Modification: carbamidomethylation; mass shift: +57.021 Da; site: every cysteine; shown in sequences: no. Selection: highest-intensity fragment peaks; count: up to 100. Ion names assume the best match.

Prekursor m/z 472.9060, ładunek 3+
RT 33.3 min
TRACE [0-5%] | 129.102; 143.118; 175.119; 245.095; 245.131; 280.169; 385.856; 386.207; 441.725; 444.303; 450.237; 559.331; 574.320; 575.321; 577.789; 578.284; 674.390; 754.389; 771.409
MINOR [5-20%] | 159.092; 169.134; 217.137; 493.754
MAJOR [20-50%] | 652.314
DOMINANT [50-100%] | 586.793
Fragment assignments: W immonium = 159.092, y(1) = 175.119, a(2) = 217.137, b(2) = 245.131, y(4)++ = 280.169, y(6)++ = 386.207, y(7)-NH3++ = 441.725, y(3) = 444.303, y(7)++ = 450.237, y(8)++ = 493.754, y(4) = 559.331, y(9)-H2O++ = 577.789, y(9)-NH3++ = 578.284, y(9)++ = 586.793, y(10)++ = 652.314, y(6)-NH3 = 754.389, y(6) = 771.409
Assignment: LMWSQPDDRLR (99%)
Precursor error: -1.3 ppm | Cleavages seen: 8 of 10 | Observed mass: 1415.696 Da | Residues the ladder does not order: P6-D7, R9-L10

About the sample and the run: The sample: run type: standard. Fragmentation: HCD. The peptides are synthetic standards.